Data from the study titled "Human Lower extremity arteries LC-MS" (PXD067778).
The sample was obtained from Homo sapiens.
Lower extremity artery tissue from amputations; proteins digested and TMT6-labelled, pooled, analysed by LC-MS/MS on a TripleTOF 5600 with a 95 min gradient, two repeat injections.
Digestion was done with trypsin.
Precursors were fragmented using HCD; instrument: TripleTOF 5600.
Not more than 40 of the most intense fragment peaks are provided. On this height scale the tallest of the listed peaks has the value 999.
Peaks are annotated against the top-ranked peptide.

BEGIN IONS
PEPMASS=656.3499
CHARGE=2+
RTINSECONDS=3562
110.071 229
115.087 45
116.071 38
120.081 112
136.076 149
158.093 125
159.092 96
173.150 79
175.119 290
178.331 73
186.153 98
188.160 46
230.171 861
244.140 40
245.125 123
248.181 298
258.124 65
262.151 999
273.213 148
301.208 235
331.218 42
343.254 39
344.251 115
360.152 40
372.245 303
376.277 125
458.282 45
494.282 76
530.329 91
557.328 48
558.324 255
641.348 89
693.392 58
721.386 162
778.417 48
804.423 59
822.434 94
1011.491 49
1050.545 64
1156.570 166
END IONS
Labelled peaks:
y1 175.119
y2 262.151
y8 1011.491
b1 301.208
b2 372.245
b3 558.324
b4 721.386
b5 822.434
b7 1050.545
y1-17 158.093
y2-18 244.140
y2-17 245.125
y3-17 360.152
b5-18 804.423
a1 273.213
a2 344.251
a3 530.329
a4 693.392
internal AW 258.124
imm Y 136.076
imm W 159.092
tag ion 230.171
Peptide call: [+229.1629]-AAWYTIDSR
Assignment confidence: 99%
Modifications: a TMT 6/10/11-plex tag on the N-terminus
Molecular formula: C57[13C]4H91N14[15N]O17
Monoisotopic mass: 1310.6822 Da
Share of listed intensity explained: 72%
Cleavages seen: 7 of 8
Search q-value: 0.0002
Taxon: Homo sapiens
Observed mass: 1310.685 Da